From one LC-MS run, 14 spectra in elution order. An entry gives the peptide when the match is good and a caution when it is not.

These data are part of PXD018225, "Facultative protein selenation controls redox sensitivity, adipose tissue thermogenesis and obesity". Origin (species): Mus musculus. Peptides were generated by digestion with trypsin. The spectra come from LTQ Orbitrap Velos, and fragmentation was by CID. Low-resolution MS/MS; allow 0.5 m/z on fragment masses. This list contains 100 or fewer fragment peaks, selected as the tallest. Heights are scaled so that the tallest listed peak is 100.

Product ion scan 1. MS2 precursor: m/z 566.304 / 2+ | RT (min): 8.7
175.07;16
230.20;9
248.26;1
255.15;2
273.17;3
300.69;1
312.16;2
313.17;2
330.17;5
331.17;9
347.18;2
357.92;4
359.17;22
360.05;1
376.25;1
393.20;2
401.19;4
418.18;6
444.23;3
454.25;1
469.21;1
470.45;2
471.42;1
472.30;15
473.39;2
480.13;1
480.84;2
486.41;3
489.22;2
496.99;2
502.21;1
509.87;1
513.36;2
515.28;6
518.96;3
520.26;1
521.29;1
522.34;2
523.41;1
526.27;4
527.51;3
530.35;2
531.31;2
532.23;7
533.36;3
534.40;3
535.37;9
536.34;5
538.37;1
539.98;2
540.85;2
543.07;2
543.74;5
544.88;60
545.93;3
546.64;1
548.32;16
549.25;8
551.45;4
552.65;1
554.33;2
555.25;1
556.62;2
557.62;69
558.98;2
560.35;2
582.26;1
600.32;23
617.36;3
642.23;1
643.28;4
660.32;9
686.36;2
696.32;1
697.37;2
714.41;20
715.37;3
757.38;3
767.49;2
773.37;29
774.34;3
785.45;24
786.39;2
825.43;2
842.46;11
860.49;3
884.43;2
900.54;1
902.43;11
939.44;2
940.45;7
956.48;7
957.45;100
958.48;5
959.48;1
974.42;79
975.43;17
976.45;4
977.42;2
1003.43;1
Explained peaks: 175.07 -> y1 +R, 347.18 -> y3 +GD, 418.18 -> y4 +A, 532.23 -> y5 +N, 331.17 -> y6^2 +E, 600.32 -> b3 +(tmt)-QLE, 714.41 -> b4 +N, 785.45 -> b5 +A, 842.46 -> b6 +G, 957.45 -> b7 +D, 273.17 -> y2-17, 401.19 -> y4-17, 515.28 -> y5-17, 643.28 -> y6-18, 825.43 -> b6-17, 939.44 -> b7-18, 940.45 -> b7-17, 686.36 -> a4, 557.62 -> precursor-18^2, 533.36 -> y5+i, 715.37 -> b4+i, 786.39 -> b5+i, 958.48 -> b7+i
Top candidate: (tmt)-QLENAGDR - 0.70

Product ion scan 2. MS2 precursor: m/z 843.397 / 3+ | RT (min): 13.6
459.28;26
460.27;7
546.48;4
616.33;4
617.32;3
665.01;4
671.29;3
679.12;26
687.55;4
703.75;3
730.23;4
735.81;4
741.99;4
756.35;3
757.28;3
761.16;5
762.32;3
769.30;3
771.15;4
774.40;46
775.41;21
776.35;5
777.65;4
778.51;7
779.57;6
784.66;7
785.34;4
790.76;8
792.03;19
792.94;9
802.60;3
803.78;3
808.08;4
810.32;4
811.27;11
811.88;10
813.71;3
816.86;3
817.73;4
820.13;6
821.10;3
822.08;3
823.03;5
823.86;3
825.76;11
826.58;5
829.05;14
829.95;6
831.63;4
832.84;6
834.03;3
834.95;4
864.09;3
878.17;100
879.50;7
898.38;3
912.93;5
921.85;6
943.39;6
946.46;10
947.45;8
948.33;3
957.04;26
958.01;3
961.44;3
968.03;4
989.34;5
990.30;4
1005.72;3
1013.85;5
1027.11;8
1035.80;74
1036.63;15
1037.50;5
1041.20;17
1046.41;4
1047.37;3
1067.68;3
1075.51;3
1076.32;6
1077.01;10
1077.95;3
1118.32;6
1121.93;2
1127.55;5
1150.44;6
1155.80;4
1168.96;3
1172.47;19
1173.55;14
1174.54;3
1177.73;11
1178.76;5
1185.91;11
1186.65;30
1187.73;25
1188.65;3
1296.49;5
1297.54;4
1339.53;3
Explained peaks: 616.33 -> y6, 774.40 -> y8 +SA, 946.46 -> y10 +GD, 1075.51 -> y11 +E, 1172.47 -> y12 +P, 1035.80 -> y21^2, 459.28 -> b3 +(tmt)-GGD, 989.34 -> b8, 1046.41 -> b9 +G, 679.12 -> b12^2 +PGR, 792.03 -> b14^2 +PE, 878.17 -> b16^2 +GD, 1041.20 -> b20^2, 1177.73 -> b23^2 +ATT, 811.27 -> b15-18^2, 460.27 -> b3+i, 775.41 -> y8+i, 947.45 -> y10+i, 1047.37 -> b9+i, 1173.55 -> y12+i
Top candidate: (tmt)-GGDTGSGC(nem)GPGRPEGDSAPAATTR - 0.99
Molecular formula: C98[13C]4H163N32[15N]O40S; Calculated mass: 2527.1560 Da; From protein: VCP nuclear cofactor family member 1 (Vcf1, A2A6P4)

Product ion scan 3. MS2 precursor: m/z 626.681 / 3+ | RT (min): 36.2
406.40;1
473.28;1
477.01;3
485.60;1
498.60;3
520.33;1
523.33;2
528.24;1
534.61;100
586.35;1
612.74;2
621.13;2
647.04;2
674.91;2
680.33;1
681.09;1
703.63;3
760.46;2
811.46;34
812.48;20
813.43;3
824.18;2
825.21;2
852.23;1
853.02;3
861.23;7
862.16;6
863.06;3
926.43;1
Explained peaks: 811.46 -> y7, 477.01 -> b6^2, 534.61 -> b7^2 +D, 647.04 -> b9^2 +PQ, 703.63 -> b10^2 +L, 812.48 -> y7+i
Top candidate: (tmt)-GPRPWEDPQLLQGR - 0.99
Molecular formula: C81[13C]4H133N24[15N]O23; Calculated mass: 1877.0111 Da

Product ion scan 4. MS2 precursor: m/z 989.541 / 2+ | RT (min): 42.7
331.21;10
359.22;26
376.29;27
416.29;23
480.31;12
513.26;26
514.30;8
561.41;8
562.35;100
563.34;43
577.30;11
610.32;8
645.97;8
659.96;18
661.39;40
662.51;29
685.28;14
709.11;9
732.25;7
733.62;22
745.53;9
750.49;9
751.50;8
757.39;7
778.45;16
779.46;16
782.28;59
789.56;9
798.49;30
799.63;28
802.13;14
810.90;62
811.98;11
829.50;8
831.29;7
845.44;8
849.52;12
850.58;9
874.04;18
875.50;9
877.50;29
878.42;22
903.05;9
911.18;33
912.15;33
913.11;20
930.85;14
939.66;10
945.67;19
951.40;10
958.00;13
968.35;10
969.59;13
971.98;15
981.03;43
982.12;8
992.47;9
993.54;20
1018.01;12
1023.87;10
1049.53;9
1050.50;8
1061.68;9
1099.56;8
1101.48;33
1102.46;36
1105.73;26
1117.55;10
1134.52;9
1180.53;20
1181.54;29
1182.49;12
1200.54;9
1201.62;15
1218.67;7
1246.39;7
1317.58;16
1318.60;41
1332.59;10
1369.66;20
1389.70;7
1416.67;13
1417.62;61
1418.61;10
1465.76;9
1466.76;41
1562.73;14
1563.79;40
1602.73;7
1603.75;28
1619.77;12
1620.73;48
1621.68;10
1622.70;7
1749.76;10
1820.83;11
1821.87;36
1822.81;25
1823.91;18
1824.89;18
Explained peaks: 376.29 -> y1 +K(tmt), 562.35 -> y2 +W, 661.39 -> y3 +V, 798.49 -> y4 +H, 1101.48 -> y7 +DGM, 1200.54 -> y8 +V, 1465.76 -> y11 +PPA, 733.62 -> y11^2, 1562.73 -> y12 +P, 782.28 -> y12^2, 1619.77 -> y13 +G, 810.90 -> y13^2, 359.22 -> b1 +(tmt)-E, 416.29 -> b2 +G, 513.26 -> b3 +P, 610.32 -> b4 +P, 778.45 -> b6 +PA, 877.50 -> b7 +V, 992.47 -> b8 +D, 1049.53 -> b9 +G, 1180.53 -> b10 +M, 1317.58 -> b11 +H, 1416.67 -> b12 +V, 1602.73 -> b13 +W, 331.21 -> a1, 750.49 -> a6, 849.52 -> a7, 514.30 -> b3+i, 563.34 -> y2+i
Top candidate: (tmt)-EGPPPAVDGMHVWK(tmt) - 0.99
Molecular formula: C85[13C]8H142N20[15N]2O23S; Calculated mass: 1977.0548 Da; From protein: Prenylcysteine oxidase 1 (Pcyox1, Q9CQF9)

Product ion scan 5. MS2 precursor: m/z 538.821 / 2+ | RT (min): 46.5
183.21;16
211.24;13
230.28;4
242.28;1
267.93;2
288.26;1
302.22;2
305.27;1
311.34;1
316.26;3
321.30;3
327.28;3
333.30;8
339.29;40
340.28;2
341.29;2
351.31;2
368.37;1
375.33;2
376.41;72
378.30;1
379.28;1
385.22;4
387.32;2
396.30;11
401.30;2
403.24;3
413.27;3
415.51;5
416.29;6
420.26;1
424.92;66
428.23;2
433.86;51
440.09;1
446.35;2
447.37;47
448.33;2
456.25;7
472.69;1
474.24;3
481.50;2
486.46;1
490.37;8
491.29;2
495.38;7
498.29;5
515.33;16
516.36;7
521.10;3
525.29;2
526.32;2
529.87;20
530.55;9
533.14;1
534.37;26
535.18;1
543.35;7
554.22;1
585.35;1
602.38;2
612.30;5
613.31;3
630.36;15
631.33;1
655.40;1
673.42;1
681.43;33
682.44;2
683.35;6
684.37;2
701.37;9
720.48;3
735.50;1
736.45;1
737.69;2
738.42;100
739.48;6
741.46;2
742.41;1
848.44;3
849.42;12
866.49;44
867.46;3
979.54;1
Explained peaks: none made
Top candidate: no peptide assigned

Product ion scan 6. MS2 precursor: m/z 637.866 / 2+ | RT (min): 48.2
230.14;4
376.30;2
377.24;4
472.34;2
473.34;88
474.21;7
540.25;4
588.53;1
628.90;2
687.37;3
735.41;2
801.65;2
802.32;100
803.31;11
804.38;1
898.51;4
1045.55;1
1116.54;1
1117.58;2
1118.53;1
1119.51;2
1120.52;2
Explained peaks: 376.30 -> y1 +K(tmt), 473.34 -> y2 +P, 687.37 -> b5, 898.51 -> b7 +NP, 540.25 -> b4-18
Top candidate: (tmt)-PSGSENPK(tmt) selected as M+1 - 0.55

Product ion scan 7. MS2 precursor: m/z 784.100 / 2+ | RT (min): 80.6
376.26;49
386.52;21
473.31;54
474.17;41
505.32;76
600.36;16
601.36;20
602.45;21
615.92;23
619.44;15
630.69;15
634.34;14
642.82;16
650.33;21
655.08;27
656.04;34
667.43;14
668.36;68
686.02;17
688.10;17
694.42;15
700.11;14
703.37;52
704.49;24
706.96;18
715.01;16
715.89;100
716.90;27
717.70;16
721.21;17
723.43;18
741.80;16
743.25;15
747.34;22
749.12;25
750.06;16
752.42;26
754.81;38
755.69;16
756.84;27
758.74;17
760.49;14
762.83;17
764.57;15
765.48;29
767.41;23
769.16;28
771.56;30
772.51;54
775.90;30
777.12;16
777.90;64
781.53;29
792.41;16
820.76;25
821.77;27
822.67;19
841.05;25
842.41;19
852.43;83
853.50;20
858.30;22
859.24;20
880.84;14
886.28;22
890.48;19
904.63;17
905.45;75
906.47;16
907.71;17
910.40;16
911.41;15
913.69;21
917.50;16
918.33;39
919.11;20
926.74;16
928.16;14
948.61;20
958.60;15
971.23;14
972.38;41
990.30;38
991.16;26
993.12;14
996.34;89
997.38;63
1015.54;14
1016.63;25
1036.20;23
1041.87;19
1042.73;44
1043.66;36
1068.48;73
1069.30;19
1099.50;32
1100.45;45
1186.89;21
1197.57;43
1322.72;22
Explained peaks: none made
Top candidate: no reliable match

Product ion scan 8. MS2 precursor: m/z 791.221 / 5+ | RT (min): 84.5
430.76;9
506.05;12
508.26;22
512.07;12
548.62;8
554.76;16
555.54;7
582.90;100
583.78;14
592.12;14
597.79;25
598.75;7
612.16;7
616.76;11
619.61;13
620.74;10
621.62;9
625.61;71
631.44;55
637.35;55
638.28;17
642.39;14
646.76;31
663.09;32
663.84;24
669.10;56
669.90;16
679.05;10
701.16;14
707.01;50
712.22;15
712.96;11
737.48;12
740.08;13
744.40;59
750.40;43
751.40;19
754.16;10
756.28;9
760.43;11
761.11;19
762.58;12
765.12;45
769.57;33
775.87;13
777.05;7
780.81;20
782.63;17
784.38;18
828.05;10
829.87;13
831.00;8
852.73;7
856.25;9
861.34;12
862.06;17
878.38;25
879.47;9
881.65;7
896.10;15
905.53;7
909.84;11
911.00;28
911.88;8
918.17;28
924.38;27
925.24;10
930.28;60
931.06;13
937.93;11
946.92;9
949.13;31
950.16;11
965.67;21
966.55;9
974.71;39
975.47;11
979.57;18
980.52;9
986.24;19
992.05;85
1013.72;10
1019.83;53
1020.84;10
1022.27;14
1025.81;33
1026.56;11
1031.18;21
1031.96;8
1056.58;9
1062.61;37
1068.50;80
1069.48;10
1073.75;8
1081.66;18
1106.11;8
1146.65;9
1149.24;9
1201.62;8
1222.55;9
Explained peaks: 508.26 -> y3 +WFR, 637.35 -> y4 +E, 750.40 -> y5 +I, 878.38 -> y6 +Q, 979.57 -> y7 +T, 1222.55 -> y9 +NE, 918.17 -> y14^2, 974.71 -> y15^2 +L, 1031.18 -> y16^2 +I, 1081.66 -> y17^2 +T, 930.28 -> y23^3, 582.90 -> b5^2, 631.44 -> b6^2 +P, 896.10 -> b11^2, 707.01 -> b14^3 +TIL, 949.13 -> b20^3, 992.05 -> b21^3 +E, 1025.81 -> b22^3 +T, 1068.50 -> b23^3 +Q, 1106.11 -> b24^3 +I, 642.39 -> a3, 638.28 -> y4+i, 751.40 -> y5+i, 879.47 -> y6+i, 980.52 -> y7+i
Top candidate: (tmt)-C(nem)VIK(tmt)HPNGTQETILLNHTFNETQIEWFR - 0.99
Molecular formula: C173[13C]8H277N45[15N]2O50S; Calculated mass: 3951.0507 Da; From protein: Aconitate hydratase, mitochondrial (Aco2, Q99KI0)

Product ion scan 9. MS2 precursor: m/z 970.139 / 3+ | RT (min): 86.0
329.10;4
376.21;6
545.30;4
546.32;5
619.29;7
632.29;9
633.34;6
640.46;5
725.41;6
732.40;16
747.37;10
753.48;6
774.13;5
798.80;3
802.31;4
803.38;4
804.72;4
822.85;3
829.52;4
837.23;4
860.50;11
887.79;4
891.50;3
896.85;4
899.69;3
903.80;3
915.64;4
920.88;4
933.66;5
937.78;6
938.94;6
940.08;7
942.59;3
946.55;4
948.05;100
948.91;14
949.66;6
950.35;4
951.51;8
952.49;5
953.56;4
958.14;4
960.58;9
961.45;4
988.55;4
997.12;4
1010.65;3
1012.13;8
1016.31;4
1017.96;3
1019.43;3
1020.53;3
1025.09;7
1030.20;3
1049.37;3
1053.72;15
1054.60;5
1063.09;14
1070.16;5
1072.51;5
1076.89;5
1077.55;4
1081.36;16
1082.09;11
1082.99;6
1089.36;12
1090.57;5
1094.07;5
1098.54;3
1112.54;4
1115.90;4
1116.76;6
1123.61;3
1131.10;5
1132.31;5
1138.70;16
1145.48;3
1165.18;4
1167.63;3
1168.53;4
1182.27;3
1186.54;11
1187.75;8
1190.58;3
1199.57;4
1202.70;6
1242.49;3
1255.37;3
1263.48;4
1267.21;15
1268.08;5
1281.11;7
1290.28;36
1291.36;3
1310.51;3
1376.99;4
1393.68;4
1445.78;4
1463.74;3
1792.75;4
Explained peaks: 376.21 -> y1 +K(tmt), 619.29 -> y3 +NE, 747.37 -> y4 +Q, 860.50 -> y5 +L, 988.55 -> y6 +Q, 1445.78 -> y10, 1167.63 -> y17^2, 1463.74 -> b10, 732.40 -> b10^2, 1792.75 -> b13 +SEL, 1081.36 -> b16^2 +QQL, 1267.21 -> b19^2 +QNE, 1098.54 -> y7-18
Top candidate: (tmt)-DMVAQC(nem)ESNMSELQQLQNEK(tmt) - 0.90
Molecular formula: C114[13C]8H200N30[15N]2O43S3; Calculated mass: 2907.3818 Da; From protein: Serine/threonine-protein kinase 10 (Stk10, O55098)

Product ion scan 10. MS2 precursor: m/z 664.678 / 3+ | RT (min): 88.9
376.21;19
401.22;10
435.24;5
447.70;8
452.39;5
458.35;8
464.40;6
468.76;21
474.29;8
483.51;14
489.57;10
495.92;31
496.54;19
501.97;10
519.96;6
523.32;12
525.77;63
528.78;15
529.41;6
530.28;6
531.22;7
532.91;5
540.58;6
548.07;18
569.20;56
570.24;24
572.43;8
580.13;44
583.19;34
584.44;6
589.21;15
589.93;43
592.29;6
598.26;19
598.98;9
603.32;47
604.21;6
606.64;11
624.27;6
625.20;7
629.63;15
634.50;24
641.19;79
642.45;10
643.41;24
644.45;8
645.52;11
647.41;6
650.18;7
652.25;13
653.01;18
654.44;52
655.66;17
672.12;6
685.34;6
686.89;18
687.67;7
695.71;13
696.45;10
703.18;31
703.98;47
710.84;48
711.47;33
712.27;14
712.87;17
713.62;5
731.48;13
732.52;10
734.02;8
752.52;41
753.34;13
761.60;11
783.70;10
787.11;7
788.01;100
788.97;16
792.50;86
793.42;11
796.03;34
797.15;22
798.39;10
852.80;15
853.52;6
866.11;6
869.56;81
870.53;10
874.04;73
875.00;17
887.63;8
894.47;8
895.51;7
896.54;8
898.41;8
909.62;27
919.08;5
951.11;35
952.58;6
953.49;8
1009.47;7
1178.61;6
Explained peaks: 401.22 -> y3 +PER, 569.20 -> y5 +PA, 898.41 -> y7 +TC(nem), 731.48 -> b4, 894.47 -> b5 +Y, 548.07 -> b7^2 +AE, 598.26 -> b8^2 +T, 909.62 -> b13^2, 570.24 -> y5+i
Top candidate: (tmt)-LLQFYAETC(nem)PAPER - 0.90
Molecular formula: C88[13C]4H139N20[15N]O26S; Calculated mass: 1991.0025 Da; From protein: Unconventional myosin-Ic (Myo1c, Q9WTI7)

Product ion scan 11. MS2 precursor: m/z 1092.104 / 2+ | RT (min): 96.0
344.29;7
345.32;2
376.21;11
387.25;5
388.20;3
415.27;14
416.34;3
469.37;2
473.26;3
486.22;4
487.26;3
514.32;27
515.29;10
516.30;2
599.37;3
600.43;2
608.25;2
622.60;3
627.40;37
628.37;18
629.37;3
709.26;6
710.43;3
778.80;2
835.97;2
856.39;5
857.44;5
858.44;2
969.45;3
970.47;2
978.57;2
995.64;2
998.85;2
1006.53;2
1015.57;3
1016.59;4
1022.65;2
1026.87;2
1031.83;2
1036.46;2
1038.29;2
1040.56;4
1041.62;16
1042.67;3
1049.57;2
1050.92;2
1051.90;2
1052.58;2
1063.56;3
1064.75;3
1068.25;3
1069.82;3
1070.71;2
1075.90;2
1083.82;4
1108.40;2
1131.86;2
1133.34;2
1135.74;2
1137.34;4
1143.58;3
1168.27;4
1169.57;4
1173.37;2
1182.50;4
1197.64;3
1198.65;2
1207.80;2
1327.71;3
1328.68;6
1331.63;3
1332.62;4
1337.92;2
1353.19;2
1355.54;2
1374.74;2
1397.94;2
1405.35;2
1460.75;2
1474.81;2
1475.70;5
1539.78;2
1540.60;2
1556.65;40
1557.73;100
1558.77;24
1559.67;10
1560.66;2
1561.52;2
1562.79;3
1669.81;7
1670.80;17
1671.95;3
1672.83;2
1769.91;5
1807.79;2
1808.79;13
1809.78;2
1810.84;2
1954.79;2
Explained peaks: 376.21 -> y1 +K(tmt), 709.26 -> y4 +SMD, 856.39 -> y5 +F, 969.45 -> y6 +L, 1040.56 -> y7 +A, 1331.63 -> y9 +YQ, 1556.65 -> y11 +PQ, 1669.81 -> y12 +I, 344.29 -> b1 +(tmt)-N, 415.27 -> b2 +A, 514.32 -> b3 +V, 627.40 -> b4 +I, 1015.57 -> b7 +PQY, 1143.58 -> b8 +Q, 1327.71 -> b10 +AL, 1474.81 -> b11 +F, 1807.79 -> b14 +SMD, 473.26 -> y2-18, 1539.78 -> y11-17, 1197.64 -> b9-17, 387.25 -> a2, 486.22 -> a3, 599.37 -> a4, 416.34 -> b2+i, 515.29 -> b3+i, 628.37 -> b4+i, 710.43 -> y4+i, 970.47 -> y6+i, 1198.65 -> b9-17+i, 1540.60 -> y11-17+i
Top candidate: (tmt)-NAVIPQYQALFSMDK(tmt) - 0.99
Molecular formula: C94[13C]8H161N21[15N]2O27S; Calculated mass: 2182.1862 Da; From protein: ATP-dependent clpX-like chaperone, mitochondrial (Clpx, Q9JHS4)

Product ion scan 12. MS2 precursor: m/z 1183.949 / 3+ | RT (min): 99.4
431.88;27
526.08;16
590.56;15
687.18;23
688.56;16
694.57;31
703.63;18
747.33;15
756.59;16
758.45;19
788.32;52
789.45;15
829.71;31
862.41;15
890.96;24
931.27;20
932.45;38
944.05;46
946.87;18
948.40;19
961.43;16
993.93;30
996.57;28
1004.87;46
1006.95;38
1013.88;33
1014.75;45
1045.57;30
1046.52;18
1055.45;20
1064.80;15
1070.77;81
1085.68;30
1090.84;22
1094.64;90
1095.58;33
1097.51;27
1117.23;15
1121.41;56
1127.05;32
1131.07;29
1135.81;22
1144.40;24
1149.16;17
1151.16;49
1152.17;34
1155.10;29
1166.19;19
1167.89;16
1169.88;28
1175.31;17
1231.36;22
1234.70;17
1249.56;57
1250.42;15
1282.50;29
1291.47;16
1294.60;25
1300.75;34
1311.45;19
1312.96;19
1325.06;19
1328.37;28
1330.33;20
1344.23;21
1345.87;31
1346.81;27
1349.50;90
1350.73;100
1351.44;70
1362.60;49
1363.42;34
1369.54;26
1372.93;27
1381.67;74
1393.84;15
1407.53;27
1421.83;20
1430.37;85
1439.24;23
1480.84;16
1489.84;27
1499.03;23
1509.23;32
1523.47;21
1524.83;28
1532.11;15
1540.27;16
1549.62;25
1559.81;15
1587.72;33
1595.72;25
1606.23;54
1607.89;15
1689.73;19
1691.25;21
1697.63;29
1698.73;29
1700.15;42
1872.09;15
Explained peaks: 862.41 -> y3 +K(tmt)EK(tmt), 431.88 -> y3^2, 1090.84 -> y5 +LD, 1294.60 -> y7 +GF, 1607.89 -> y10 +NAQ, 996.57 -> y13^2 +VC(nem)G, 1094.64 -> y15^2 +PV, 1151.16 -> y16^2 +L, 1381.67 -> y21^2, 1439.24 -> y22^2 +D, 1532.11 -> y24^2 +NA, 788.32 -> b5, 1249.56 -> b10, 1362.60 -> b11 +L, 829.71 -> b14^2 +PVV, 1523.47 -> b24^2, 1587.72 -> b25^2 +E, 1055.45 -> b18-18^2, 1064.80 -> b18^2 or y25^3, 789.45 -> b5+i, 1250.42 -> b10+i, 1363.42 -> b11+i
Top candidate: (tmt)-EENADFGGAELPVVC(nem)GNAQGFLDK(tmt)EK(tmt) - 0.99
Molecular formula: C148[13C]12H248N35[15N]3O50S; Calculated mass: 3548.8066 Da; From protein: Nuclear autoantigen Sp-100 (Sp100, O35892)

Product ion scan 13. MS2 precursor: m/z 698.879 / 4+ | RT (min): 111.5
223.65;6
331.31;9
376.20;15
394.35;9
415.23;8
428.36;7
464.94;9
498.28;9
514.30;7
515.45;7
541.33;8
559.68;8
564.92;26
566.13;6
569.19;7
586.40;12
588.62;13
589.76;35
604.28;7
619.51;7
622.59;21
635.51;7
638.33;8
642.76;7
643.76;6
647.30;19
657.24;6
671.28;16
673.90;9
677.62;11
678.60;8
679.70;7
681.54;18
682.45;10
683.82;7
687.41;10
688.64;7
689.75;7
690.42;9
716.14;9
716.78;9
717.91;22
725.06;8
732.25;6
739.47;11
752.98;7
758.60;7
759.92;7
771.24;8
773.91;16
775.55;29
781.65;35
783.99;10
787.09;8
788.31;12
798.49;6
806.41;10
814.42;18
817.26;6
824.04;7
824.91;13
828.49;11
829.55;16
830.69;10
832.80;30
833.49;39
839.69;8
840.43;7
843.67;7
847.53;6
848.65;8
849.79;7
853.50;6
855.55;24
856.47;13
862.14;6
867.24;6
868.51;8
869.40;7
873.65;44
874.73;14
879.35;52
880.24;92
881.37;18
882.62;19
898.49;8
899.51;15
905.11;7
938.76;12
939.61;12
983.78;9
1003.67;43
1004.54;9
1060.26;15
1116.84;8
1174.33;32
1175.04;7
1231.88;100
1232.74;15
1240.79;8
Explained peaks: 331.31 -> y2 +RR, 223.65 -> y3^2 +D, 394.35 -> y6^2 +ILD, 515.45 -> y8^2 +LE, 564.92 -> y9^2 +V, 622.59 -> y10^2 +D, 788.31 -> y18^3, 647.30 -> b4, 847.53 -> b6 +LS, 717.91 -> b9^2 +VMK(tmt), 775.55 -> b10^2 +D, 832.80 -> b11^2 +D, 882.62 -> b12^2 +V, 1003.67 -> b14^2 +LE, 1060.26 -> b15^2 +I, 1116.84 -> b16^2 +L, 1174.33 -> b17^2 +D, 1231.88 -> b18^2 +D, 898.49 -> y7-18, 899.51 -> y7-17, 873.65 -> b19^3 or b12-18^2
Top candidate: (tmt)-NSSELSVMK(tmt)DDVLEILDDRR - 0.98
Molecular formula: C112[13C]8H204N30[15N]2O41S; Calculated mass: 2791.4792 Da; From protein: Epidermal growth factor receptor kinase substrate 8 (Eps8, Q08509)

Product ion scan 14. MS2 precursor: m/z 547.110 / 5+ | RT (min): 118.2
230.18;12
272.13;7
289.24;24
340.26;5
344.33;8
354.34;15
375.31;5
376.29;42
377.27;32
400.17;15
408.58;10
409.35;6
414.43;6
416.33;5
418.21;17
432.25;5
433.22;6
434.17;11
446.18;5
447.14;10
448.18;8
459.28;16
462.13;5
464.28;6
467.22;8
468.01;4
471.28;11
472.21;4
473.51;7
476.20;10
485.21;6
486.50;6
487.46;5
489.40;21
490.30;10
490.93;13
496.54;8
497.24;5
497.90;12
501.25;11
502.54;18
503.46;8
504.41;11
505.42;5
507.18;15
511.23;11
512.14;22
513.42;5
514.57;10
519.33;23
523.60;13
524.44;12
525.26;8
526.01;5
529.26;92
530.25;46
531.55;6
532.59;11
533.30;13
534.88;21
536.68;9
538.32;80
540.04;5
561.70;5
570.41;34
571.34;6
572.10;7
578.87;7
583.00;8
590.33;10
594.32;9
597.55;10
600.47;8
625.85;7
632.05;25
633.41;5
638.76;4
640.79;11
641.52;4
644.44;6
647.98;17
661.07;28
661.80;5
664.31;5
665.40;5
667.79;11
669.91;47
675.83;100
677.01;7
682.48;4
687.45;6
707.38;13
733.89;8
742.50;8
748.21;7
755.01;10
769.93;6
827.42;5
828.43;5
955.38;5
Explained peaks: none made
Top candidate: no peptide assigned